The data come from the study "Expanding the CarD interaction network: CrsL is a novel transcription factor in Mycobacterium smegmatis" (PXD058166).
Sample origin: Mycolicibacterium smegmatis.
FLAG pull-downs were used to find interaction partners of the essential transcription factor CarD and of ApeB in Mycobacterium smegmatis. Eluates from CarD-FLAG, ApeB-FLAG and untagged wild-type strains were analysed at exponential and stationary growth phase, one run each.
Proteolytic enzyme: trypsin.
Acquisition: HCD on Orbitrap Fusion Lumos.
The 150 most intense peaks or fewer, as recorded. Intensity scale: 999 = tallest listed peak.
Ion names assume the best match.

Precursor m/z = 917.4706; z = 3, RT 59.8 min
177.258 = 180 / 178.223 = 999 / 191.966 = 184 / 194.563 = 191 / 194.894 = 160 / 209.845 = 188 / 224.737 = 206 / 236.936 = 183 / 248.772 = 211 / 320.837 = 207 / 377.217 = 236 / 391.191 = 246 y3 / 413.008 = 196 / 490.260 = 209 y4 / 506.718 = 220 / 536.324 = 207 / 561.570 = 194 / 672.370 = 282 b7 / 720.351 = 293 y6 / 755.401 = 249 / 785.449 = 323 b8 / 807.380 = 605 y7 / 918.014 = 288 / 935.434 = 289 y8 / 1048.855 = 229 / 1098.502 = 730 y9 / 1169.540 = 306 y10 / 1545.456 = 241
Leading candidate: LGAYPAVLTPNSVVAQAYQSTEVSER, probability 0.90
PTMs: none
Elemental formula: C121H192N32O41
Mass error: -0.8 ppm
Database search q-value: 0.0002
Observed mass: 2749.390 Da
Residues whose order the peaks leave open: L1-V7, T9-Q16, T21-E22, S24-R26